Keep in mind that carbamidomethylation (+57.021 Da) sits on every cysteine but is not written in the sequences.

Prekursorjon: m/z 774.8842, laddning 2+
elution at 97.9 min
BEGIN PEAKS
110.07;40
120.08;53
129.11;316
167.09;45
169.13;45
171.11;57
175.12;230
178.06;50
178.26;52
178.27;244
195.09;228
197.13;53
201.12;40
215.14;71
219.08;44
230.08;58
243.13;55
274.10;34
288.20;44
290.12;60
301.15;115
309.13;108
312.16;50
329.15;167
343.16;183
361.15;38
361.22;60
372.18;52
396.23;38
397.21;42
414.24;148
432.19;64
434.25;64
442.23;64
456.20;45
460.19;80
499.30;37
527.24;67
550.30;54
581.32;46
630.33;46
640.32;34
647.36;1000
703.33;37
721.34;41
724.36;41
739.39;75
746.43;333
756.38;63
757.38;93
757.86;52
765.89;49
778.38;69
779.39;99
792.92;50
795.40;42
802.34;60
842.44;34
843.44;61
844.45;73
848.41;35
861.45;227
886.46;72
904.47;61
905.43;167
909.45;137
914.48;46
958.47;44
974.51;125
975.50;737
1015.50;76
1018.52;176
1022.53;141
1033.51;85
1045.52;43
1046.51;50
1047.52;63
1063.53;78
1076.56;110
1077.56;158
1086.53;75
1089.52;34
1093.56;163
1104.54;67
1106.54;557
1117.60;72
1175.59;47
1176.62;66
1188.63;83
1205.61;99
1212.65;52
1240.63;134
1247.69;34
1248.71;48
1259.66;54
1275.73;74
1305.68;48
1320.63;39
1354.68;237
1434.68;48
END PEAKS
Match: GHNFALNATFDSVR [fairly high]
Chemical formula: C68H101N21O21; Calculated mass: 1547.7481 Da; Mass error: +3.7 ppm; Backbone bonds with an ion: 9 of 13; Observed mass: 1547.754 Da
Peak assignments: imm. H (110.07); imm. F (120.08); a2 (167.09); y1 (175.12); b2 (195.09); b3 (309.13); y3 (361.22); b4 (456.20); b5 (527.24); b6 (640.32); y6 (724.36); y7 (795.40); y8 (909.45); y9 (1022.53); y10 (1093.56); y11 (1240.63); y12 (1354.68)

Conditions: The sample was obtained from Rhizobium etli CFN 42. The sample: strain: CFN42; material: free-living cells; setting: free-living culture; time: 6 h growth; medium: minimal medium with ammonium chloride and succinate. The peptides come from proteins digested with trypsin. Note that the data were acquired on LTQ with HCD fragmentation.